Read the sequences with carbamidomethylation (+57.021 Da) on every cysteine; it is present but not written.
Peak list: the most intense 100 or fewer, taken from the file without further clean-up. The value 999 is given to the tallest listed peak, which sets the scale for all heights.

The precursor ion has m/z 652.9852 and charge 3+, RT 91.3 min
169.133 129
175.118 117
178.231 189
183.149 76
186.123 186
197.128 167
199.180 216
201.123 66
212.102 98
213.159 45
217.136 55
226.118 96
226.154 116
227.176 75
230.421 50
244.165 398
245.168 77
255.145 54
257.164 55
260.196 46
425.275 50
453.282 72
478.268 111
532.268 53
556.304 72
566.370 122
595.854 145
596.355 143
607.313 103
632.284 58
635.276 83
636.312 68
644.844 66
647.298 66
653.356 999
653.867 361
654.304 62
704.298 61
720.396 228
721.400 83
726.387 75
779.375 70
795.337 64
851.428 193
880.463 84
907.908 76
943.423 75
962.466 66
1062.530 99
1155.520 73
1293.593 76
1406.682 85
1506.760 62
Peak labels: 257.164 -> b3 | 260.196 -> y2 | 453.282 -> b5 | 478.268 -> y4 | 566.370 -> b6 | 607.313 -> y5 | 720.396 -> y6 | 721.400 -> y6 13C | 851.428 -> y7 | 880.463 -> b9-H3PO4 | 962.466 -> y8-NH3 | 1062.530 -> y9-H3PO4 | 1293.593 -> y11-H3PO4 | 1406.682 -> y12-H3PO4
Sequence: AGKPVICAT(+79.97)QMLESMIK
Est. probability: 99%
Modified residues: phosphorylation on T9
Calculated monoisotopic mass: 1955.9284 Da
Error: +2.8 ppm
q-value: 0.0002
Taxon: Mus musculus
Measured neutral mass: 1955.934 Da
Order not shown by the fragments: A1-K3, P4-V5, C7-Q10, S14-M15, I16-K17

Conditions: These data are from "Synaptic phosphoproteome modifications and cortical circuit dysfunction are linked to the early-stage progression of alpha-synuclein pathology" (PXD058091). Sample species: Mus musculus. The sample: strain: C57; material: sensorimotor cortex homogenate; treatment: alpha-synuclein preformed fibrils; time: 3 months post-injection; extract: phosphopeptide enrichment (PolyMAC). The peptides come from proteins digested with trypsin. Spectra from Orbitrap Fusion Lumos, fragmentation method HCD.